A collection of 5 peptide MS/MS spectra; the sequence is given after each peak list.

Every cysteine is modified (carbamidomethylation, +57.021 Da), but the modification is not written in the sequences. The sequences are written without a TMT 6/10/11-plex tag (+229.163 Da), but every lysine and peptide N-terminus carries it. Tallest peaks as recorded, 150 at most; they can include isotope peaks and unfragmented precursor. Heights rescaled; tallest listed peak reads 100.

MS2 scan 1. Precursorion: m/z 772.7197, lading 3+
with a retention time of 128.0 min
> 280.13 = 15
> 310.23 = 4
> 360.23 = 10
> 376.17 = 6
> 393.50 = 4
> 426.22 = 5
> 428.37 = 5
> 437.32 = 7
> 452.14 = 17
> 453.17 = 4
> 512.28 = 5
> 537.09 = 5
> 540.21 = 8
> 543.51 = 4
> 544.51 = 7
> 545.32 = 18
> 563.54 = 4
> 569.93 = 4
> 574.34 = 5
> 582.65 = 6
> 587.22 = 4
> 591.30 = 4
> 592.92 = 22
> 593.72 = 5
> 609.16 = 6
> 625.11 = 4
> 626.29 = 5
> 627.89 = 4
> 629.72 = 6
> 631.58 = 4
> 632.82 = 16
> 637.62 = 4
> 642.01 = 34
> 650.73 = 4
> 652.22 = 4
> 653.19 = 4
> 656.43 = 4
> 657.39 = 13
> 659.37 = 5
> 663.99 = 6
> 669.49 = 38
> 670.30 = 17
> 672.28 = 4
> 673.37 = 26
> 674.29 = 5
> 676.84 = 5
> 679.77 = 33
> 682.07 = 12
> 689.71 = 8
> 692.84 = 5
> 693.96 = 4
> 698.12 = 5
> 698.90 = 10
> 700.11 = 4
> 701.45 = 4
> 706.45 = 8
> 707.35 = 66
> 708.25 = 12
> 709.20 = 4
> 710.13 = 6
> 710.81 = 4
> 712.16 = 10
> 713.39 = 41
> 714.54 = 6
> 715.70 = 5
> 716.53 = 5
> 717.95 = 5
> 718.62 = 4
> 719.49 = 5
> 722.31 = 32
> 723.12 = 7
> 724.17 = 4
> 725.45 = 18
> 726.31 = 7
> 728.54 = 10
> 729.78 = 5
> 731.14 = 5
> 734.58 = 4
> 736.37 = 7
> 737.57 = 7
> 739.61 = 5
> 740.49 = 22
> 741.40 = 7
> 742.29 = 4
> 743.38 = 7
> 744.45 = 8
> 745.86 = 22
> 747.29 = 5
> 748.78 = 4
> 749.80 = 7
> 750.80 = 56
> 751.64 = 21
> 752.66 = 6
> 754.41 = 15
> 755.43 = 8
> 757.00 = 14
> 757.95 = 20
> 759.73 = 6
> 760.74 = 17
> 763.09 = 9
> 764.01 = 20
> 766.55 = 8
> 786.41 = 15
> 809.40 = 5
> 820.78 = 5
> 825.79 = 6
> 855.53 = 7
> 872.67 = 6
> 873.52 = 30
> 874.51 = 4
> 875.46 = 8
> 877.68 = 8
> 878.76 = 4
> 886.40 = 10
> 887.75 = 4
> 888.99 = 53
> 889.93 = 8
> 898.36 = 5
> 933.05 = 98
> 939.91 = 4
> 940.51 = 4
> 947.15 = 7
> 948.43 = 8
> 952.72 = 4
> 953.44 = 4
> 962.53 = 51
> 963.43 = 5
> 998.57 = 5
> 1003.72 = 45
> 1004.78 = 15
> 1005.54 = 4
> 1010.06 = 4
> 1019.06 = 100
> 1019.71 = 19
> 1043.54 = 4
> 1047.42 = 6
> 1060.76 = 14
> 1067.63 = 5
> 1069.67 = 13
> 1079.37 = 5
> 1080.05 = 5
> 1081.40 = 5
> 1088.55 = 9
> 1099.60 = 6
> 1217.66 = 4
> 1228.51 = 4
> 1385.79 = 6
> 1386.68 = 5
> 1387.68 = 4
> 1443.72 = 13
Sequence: TVDQISPEEGTRPHFITC
Match probability: 99%
Other candidates: none found
PTMs: only the fixed ones
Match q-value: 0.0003
Neutral mass: 2315.137 Da
Order not shown by the fragments: T1-D3, P7-E8, G10-H14
Fragment assignments: 280.13 is y2, 540.21 is y4, 1088.55 is y9, 1217.66 is y10, 1443.72 is y12, 722.31 is y12^2, 886.40 is y15^2, 545.32 is b3, 673.37 is b4, 786.41 is b5, 873.52 is b6, 1099.60 is b8, 888.99 is b14^2, 962.53 is b15^2, 642.01 is b15^3, 1019.06 is b16^2, 679.77 is b16^3, 1069.67 is b17^2, 757.00 is y13-H2O^2, 763.09 is b12-H2O^2, 1060.76 is b17-H2O^2, 713.39 is b17^3 or y12-H2O^2, 674.29 is b4 13C, 874.51 is b6 13C

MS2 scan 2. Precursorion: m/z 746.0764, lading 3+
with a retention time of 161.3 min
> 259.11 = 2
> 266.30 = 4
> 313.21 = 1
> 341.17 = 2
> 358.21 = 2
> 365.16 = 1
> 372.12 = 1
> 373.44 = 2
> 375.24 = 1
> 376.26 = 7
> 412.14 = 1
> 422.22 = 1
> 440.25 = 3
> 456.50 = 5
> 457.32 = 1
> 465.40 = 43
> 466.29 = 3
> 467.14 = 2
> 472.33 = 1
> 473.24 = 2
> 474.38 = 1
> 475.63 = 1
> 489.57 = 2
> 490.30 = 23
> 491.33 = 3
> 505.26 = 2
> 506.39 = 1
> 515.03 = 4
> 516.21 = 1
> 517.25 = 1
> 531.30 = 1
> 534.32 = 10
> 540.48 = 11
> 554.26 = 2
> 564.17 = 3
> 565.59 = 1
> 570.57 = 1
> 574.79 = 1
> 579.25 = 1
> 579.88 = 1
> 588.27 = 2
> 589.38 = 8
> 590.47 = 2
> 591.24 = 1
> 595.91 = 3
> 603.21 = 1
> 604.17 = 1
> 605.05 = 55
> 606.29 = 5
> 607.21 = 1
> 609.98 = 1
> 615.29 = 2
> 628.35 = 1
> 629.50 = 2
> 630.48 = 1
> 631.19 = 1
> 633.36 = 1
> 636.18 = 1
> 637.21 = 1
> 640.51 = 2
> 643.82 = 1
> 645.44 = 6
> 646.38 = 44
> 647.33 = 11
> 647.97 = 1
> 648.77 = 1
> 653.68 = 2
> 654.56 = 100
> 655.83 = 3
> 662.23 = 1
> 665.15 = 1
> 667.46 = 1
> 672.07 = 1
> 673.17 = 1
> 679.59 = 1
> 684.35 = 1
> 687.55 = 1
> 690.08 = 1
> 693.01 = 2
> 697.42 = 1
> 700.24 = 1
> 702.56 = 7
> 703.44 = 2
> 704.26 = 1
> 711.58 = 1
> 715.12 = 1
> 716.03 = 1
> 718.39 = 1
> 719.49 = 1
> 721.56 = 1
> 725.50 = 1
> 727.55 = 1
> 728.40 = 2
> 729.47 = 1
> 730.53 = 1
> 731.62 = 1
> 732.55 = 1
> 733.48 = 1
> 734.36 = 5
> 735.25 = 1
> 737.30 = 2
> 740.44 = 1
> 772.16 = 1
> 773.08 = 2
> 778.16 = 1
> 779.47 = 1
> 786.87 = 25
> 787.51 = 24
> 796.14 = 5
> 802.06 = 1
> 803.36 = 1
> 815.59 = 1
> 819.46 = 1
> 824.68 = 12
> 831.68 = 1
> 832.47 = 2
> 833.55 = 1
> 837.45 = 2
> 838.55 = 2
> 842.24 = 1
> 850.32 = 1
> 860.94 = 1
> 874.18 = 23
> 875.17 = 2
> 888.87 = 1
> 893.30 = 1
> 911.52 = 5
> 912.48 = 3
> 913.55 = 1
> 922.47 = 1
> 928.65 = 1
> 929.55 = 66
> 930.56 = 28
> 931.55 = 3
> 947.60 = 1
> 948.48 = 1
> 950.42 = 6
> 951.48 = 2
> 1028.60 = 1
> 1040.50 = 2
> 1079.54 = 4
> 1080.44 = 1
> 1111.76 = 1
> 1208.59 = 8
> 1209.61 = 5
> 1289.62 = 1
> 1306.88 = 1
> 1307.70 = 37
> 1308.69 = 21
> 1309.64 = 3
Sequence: QFTSGSLEEVPSVGVNK
Match probability: 99%
Other candidates: none found
PTMs: only the fixed ones
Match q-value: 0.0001
Neutral mass: 2235.207 Da
Order not shown by the fragments: Q1-F2, T3-S6, S12-V13
Fragment assignments: 376.26 is y1, 490.30 is y2, 589.38 is y3, 646.38 is y4, 832.47 is y6, 929.55 is y7, 465.40 is y7^2, 515.03 is y8^2, 505.26 is b2, 837.45 is b6, 950.42 is b7, 1079.54 is b8, 540.48 is b8^2, 1208.59 is b9, 605.05 is b9^2, 1307.70 is b10, 654.56 is b10^2, 796.14 is b13^2, 824.68 is b14^2, 874.18 is b15^2, 728.40 is y5-NH3, 911.52 is y7-H2O, 595.91 is b9-H2O^2, 645.44 is b10-H2O^2, 786.87 is b13-H2O^2, 491.33 is y2 13C, 506.39 is b2 13C, 590.47 is y3 13C, 647.33 is y4 13C, 729.47 is y5-NH3 13C, 833.55 is y6 13C, 838.55 is b6 13C, 930.56 is y7 13C, 951.48 is b7 13C, 1080.44 is b8 13C, 1209.61 is b9 13C, 1308.69 is b10 13C

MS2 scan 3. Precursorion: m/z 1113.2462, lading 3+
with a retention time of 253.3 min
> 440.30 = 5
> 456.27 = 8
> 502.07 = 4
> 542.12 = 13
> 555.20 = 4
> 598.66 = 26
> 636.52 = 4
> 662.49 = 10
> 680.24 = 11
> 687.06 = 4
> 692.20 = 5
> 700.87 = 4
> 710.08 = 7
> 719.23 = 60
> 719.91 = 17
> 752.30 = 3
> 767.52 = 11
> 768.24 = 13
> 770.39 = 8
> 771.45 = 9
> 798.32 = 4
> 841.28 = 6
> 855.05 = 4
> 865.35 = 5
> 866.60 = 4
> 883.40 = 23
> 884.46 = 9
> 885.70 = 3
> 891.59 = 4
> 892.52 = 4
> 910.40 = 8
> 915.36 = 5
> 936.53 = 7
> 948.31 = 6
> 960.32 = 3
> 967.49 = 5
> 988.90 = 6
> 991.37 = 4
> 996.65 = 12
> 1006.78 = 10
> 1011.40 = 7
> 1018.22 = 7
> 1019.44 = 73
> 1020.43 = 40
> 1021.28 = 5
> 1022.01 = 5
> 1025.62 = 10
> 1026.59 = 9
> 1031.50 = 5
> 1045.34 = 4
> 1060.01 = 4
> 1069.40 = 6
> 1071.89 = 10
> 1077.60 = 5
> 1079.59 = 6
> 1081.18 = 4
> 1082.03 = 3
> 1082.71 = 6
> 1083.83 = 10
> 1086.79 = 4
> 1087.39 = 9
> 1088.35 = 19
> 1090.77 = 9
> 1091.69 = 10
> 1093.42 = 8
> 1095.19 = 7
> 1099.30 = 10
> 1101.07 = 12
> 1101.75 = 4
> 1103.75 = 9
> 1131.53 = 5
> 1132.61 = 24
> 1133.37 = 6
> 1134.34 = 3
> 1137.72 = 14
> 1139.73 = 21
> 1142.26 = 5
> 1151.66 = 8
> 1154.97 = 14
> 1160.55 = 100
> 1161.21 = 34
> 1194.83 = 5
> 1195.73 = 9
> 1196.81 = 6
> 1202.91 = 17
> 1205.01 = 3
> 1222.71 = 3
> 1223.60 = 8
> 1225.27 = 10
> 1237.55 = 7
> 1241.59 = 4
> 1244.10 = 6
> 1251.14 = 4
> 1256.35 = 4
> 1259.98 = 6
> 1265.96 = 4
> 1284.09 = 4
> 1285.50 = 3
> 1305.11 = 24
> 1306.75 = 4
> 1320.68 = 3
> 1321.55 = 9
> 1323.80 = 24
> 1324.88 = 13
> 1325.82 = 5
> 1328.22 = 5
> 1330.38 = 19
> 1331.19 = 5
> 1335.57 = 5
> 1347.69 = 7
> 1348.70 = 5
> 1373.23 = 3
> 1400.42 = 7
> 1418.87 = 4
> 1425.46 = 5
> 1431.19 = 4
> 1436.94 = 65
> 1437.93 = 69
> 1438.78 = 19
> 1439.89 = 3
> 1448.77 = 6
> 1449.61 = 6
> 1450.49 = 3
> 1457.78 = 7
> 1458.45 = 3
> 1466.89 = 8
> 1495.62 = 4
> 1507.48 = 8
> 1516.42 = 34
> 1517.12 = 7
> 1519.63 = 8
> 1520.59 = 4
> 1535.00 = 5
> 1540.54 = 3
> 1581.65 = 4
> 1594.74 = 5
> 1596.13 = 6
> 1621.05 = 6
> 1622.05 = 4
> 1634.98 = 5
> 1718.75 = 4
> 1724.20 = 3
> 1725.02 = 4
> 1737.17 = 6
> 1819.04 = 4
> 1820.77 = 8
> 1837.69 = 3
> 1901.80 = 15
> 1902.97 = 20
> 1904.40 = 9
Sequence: IIPTLEEGLQLPSPTATSQLPLESDAVEC
Match probability: 99%
Other candidates: none found
PTMs: only the fixed ones
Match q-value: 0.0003
Neutral mass: 3336.717 Da
Order not shown by the fragments: I1-I2, P3-L5, P12-S13, P14-T15, S18-Q19, P21-E23, S24-C29
Fragment assignments: 680.24 is y6, 1019.44 is y9, 1132.61 is y10, 1347.69 is y12, 1448.77 is y13, 1519.63 is y14, 1901.80 is y18, 456.27 is b2, 767.52 is b5, 1025.62 is b7, 1082.71 is b8, 1195.73 is b9, 1323.80 is b10, 1436.94 is b11, 719.23 is b11^2, 1621.05 is b13, 1819.04 is b15, 910.40 is b15^2, 1103.75 is b19^2, 1160.55 is b20^2, 1418.87 is b11-H2O, 1020.43 is y9 13C, 1196.81 is b9 13C, 1324.88 is b10 13C, 1348.70 is y12 13C, 1437.93 is b11 13C, 1449.61 is y13 13C, 1520.59 is y14 13C, 1622.05 is b13 13C, 1902.97 is y18 13C

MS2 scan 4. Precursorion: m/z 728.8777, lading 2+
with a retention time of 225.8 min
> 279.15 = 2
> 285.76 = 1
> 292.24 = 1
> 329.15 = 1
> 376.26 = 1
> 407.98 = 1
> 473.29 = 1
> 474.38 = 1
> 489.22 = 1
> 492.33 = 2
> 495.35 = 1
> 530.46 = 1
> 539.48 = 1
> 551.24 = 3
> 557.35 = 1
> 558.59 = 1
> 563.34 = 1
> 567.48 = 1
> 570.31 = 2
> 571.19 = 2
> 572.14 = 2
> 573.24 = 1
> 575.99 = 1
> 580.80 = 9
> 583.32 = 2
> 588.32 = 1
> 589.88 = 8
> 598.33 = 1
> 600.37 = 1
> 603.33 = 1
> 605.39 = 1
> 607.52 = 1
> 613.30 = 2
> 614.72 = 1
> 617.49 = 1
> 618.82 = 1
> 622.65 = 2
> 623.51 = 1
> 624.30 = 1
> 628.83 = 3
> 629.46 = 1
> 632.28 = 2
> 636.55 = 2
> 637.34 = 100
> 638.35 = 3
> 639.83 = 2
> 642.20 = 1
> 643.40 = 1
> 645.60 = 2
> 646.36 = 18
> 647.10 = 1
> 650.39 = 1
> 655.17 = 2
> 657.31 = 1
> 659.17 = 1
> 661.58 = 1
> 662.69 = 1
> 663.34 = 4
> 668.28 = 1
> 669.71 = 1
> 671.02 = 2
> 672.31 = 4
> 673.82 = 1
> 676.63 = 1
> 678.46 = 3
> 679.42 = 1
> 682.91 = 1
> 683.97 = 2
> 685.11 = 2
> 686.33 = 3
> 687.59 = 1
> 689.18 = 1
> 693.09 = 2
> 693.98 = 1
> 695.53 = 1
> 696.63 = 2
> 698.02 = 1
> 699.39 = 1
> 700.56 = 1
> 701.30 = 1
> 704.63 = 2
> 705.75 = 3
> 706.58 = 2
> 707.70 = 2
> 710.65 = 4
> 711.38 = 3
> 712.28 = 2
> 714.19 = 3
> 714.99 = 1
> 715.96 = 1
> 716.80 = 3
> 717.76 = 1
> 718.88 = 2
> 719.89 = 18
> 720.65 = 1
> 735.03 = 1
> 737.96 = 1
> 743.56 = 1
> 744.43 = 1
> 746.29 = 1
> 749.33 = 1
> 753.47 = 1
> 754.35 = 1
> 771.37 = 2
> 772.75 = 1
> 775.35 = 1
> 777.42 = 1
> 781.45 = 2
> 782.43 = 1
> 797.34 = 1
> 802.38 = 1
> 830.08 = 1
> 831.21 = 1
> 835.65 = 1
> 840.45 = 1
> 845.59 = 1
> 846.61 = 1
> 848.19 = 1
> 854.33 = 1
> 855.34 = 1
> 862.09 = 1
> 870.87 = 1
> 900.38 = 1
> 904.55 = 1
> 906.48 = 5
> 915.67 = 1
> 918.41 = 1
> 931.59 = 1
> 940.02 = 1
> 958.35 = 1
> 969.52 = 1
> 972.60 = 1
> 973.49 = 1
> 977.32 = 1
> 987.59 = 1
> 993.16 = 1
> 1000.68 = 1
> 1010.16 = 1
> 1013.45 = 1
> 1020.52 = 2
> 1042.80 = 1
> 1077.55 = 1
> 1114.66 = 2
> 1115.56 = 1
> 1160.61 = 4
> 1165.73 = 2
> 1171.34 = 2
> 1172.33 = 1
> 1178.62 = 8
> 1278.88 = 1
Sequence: DVLEGYNGTIF
Match probability: 90%
Other candidates: none found
PTMs: only the fixed ones
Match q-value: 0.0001
Neutral mass: 1455.741 Da
Order not shown by the fragments: D1-E4, G8-T9, I10-F11
Fragment assignments: 551.24 is y5, 714.19 is y6, 771.37 is y7, 686.33 is b4, 906.48 is b6, 1020.52 is b7, 1178.62 is b9, 1160.61 is b9-H2O, 719.89 is precursor-H2O^2

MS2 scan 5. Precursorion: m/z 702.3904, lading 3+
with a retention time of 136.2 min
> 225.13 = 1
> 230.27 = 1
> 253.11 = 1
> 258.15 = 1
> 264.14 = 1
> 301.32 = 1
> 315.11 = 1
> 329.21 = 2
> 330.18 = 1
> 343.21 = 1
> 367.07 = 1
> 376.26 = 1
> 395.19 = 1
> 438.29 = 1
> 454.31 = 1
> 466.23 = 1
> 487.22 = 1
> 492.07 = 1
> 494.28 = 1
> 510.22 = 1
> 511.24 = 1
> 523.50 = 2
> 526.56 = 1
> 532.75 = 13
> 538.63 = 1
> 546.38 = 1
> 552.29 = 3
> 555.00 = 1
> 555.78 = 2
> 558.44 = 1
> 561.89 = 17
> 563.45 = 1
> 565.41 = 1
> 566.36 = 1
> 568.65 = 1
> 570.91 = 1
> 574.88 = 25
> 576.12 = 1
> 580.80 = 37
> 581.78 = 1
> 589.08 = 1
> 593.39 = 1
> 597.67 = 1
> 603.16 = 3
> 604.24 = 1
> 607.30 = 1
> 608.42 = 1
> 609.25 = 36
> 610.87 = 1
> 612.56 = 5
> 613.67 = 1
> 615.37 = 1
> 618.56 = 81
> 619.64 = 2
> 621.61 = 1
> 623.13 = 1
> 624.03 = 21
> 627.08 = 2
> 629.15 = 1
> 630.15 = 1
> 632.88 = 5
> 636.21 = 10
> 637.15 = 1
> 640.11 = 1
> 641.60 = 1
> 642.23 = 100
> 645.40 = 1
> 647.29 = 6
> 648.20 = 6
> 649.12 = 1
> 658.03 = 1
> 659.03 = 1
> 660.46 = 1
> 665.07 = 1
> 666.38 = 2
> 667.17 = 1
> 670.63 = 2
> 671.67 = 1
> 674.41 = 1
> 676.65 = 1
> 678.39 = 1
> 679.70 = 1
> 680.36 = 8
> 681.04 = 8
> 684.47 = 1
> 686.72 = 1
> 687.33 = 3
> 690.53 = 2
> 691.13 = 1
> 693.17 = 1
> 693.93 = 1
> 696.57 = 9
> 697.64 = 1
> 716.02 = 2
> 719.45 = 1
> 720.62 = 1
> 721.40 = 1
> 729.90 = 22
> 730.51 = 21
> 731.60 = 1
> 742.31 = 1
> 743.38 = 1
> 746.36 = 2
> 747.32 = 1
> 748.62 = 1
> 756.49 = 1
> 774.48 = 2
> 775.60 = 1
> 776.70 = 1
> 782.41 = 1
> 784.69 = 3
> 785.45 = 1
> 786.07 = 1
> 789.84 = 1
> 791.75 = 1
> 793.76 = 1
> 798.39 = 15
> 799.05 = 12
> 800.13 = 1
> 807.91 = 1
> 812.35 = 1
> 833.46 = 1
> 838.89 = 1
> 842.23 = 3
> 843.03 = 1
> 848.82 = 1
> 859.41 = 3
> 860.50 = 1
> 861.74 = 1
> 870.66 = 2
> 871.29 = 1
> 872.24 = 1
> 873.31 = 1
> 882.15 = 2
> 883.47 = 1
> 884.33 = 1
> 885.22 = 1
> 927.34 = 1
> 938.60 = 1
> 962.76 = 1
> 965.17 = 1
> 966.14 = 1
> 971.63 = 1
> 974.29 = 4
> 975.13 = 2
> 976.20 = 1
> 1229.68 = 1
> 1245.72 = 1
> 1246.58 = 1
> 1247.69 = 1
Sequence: ISGASEKDIVHSGLAY
Match probability: 99%
Other candidates: none found
PTMs: only the fixed ones
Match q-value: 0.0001
Neutral mass: 2104.149 Da
Order not shown by the fragments: S2-E6, K7-D8
Fragment assignments: 647.29 is y6, 859.41 is y8, 666.38 is y10^2, 882.15 is y15^2, 624.03 is b8^2, 680.36 is b9^2, 729.90 is b10^2, 798.39 is b11^2, 532.75 is b11^3, 842.23 is b12^2, 561.89 is b12^3, 870.66 is b13^2, 580.80 is b13^3, 618.56 is b14^3, 642.23 is b15^3, 574.88 is b13-H2O^3, 636.21 is b15-H2O^3, 696.57 is precursor-H2O^3, 860.50 is y8 13C

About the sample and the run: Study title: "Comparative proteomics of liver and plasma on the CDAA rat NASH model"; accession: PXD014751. The sample was taken from Rattus norvegicus. Rats were fed a choline-deficient L-amino acid-defined (CDAA) diet with cholesterol to induce NASH or a choline-supplemented (CSAA) control diet, and liver and plasma were profiled by TMT proteomics at 12 weeks to find fibrosis-predictive plasma biomarkers. Healthy and diseased animals were distributed equally across TMT plexes, and the results were integrated with liver RNA-Seq and histology. The sample: strain: Han Wistar (RjHan:WI); time: 12 weeks on diet; diet: CDAA and CSAA animals mixed in one TMT plex. The digest was prepared with trypsin. Data were collected with CID fragmentation on Orbitrap Fusion Lumos. Low-resolution MS/MS; allow 0.5 m/z on fragment masses.